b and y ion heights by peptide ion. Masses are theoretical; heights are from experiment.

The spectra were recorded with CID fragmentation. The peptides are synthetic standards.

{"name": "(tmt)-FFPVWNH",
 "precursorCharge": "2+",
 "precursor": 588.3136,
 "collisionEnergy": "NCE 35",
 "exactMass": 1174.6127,
 "x": [270.120,377.239,400.198,456.199,524.307,555.267,621.360,652.320,720.428,799.389,906.508,1020.550],
 "int": [150,120,100,270,330,70,40,140,810,70,550,1000],
 "label": ["y2","b1","y6^2","y3","b2","y4","b3","y5","b4","y6","b5","b6"]}

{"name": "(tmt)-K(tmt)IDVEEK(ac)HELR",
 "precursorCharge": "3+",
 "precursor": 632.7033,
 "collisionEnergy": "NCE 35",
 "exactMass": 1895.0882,
 "x": [288.203,294.218,350.760,362.709,408.273,417.246,427.230,457.807,522.329,541.285,554.305,586.850,587.428,598.799,671.903,700.512,724.410,740.432,804.953,815.539,853.453,861.496,914.608,982.495,1043.650,1081.564,1172.693,1196.591,1309.675,1342.798],
 "int": [300,60,40,10,1000,30,10,60,110,60,60,110,160,10,270,10,100,220,760,90,100,200,20,50,20,270,20,30,10,30],
 "label": ["y2","b1^2","b2^2","y5^2","b3^2","y3","y6^2","b4^2","b5^2","y8^2","y4","b6^2","b1","y9^2","b7^2","b2","y5","b8^2","b9^2","b3","y6","b10^2","b4","y7","b5","y8","b6","y9","y10","b7"]}

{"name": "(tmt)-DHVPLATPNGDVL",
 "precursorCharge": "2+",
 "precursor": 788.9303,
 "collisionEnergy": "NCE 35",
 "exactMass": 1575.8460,
 "x": [345.197,431.753,482.256,530.803,581.324,587.825,614.314,616.335,673.849,678.377,715.362,723.383,791.461,862.498,899.483,963.546,996.536,1095.604,1232.663,1346.690],
 "int": [60,20,210,10,810,50,550,70,1000,50,370,710,30,470,20,530,480,30,10,20],
 "label": ["b1","b6^2","b2","b8^2","b3","b9^2","y6","b10^2","b11^2","b4","y7","b12^2","b5","b6","y9","b7","y10","y11","y12","b11"]}

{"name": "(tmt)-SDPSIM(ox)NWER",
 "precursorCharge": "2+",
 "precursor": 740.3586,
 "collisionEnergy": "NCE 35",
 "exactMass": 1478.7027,
 "x": [317.202,376.163,432.229,432.705,604.284,616.314,729.398,876.433,990.476,1048.488,1163.515,1305.598],
 "int": [50,10,1000,140,20,20,40,20,20,650,10,40],
 "label": ["b1","y5^2","b2","y6^2","y4","b4","b5","b6","b7","y8","y9","b9"]}

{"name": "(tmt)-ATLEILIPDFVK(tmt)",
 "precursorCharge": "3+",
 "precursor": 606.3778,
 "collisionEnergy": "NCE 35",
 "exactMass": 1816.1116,
 "x": [376.276,417.750,474.292,475.344,515.339,530.834,587.376,622.413,708.439,737.440,757.466,758.963,834.492,870.550,983.634],
 "int": [230,1000,60,150,10,20,10,30,10,20,60,20,570,160,380],
 "label": ["y1","y5^2","y6^2","y2","b3","y7^2","y8^2","y3","y10^2","y4","b5","y11^2","y5","b6","b7"]}

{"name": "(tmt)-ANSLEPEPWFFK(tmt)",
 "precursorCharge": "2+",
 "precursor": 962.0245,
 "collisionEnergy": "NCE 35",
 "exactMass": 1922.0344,
 "x": [301.207,376.276,415.250,502.282,523.344,615.366,670.413,744.409,841.462,856.492,970.504,1082.587,1179.640,1253.636,1308.683,1400.705,1421.767,1508.799,1547.773,1622.842],
 "int": [40,130,80,160,160,240,170,1000,40,30,150,20,930,70,100,70,40,40,60,40],
 "label": ["b1","y1","b2","b3","y2","b4","y3","b5","b6","y4","b7","y6","y7","b9","y8","b10","y9","y10","b11","y11"]}

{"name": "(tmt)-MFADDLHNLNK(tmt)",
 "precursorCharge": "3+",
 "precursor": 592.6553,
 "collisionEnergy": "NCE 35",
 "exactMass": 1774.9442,
 "x": [359.226,361.211,376.276,427.756,484.298,490.319,508.279,530.260,541.811,579.316,603.403,634.843,643.824,694.343,700.845,708.378,717.446,809.370,854.505,922.454,1059.513],
 "int": [20,20,180,290,720,490,30,510,220,20,350,220,240,220,140,30,650,1000,20,420,20],
 "label": ["y4^2","b1","y1","y5^2","y6^2","y2","b2","b7^2","y7^2","b3","y3","y9^2","b9^2","b4","b10^2","y10^2","y4","b5","y5","b6","b7"]}

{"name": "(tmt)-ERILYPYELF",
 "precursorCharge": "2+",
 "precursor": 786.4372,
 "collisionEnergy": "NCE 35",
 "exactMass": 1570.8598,
 "x": [279.170,359.213,452.776,501.303,515.314,582.834,628.398,647.356,668.329,703.898,741.482,831.392,904.545,1164.661,1213.662,1293.704,1406.788],
 "int": [20,10,40,70,20,140,20,1000,80,420,80,40,250,50,20,130,10],
 "label": ["y2","b1","b5^2","b6^2","b2","b7^2","b3","b8^2","y5","b9^2","b4","y6","b5","b7","y9","b8","b9"]}

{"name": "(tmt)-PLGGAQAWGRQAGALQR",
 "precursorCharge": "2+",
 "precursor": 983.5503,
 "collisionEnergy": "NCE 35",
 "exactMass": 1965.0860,
 "x": [416.262,440.307,487.299,497.328,544.320,554.350,571.812,607.331,612.346,615.357,625.387,671.360,676.375,706.879,711.894,735.390,740.405,743.416,753.446,763.900,775.923,820.442,824.483,832.465,896.494,899.517,956.538,1010.562,1067.583,1142.618,1213.655,1223.685,1341.714,1351.743,1422.780,1469.772,1479.802,1526.793,1550.839,1663.923,1791.982],
 "int": [32,177,48,129,97,145,16,48,97,129,210,129,81,65,48,81,113,194,387,65,323,65,436,258,1000,32,129,274,129,48,65,194,65,65,65,16,48,32,81,81,436],
 "label": ["y3","b2","y4","b3","y5","b4","y10^2","y11^2","b10^2","y6","b5","y12^2","b11^2","y13^2","b12^2","y14^2","b13^2","y7","b6","y15^2","b14^2","y16^2","b7","b15^2","b16^2","y8","y9","b8","b9","y10","y11","b10","y12","b11","b12","y14","b13","y15","b14","b15","b16"]}

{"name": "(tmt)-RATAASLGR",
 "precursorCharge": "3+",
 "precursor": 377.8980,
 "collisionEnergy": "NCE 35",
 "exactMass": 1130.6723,
 "x": [116.574,173.116,175.119,193.639,216.632,229.158,232.140,252.150,279.682,287.669,315.200,338.193,345.224,350.719,386.271,394.235,432.257,450.777,457.308,479.288,503.294,558.356,574.331,675.378,746.416,787.462],
 "int": [45,114,341,227,45,114,250,23,114,114,136,45,341,250,68,477,727,545,114,1000,591,45,205,91,45,114],
 "label": ["y2^2","y3^2","y1","b1^2","y4^2","b2^2","y2","y5^2","b3^2","y6^2","b4^2","y7^2","y3","b5^2","b1","b6^2","y4","b7^2","b2","b8^2","y5","b3","y6","y7","y8","b6"]}